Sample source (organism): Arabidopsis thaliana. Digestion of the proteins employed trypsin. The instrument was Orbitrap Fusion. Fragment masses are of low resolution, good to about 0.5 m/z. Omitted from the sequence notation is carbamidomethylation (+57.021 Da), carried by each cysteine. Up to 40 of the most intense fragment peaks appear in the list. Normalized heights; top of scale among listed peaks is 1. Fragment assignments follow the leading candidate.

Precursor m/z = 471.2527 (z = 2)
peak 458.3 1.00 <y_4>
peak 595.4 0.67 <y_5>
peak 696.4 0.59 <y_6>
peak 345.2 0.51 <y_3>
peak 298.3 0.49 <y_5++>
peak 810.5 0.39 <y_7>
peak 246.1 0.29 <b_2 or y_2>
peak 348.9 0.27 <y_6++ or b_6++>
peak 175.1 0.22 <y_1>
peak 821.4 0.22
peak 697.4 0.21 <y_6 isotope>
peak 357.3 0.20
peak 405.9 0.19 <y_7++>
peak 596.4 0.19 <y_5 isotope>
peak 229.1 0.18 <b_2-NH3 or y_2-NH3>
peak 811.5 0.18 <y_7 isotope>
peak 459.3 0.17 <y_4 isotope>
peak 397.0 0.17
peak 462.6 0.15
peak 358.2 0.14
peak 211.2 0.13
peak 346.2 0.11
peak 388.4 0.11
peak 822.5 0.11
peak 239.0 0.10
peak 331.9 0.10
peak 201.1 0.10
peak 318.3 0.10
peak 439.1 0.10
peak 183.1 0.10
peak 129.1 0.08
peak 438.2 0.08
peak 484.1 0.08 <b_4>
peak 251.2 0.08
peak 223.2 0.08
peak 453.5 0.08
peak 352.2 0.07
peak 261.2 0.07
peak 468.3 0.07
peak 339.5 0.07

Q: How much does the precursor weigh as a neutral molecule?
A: That works out to 940.491 Da: (m/z − 1.00728) × 2.

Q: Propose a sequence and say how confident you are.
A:
  MNTHIVAR (near certain, 99%)

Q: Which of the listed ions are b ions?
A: b4.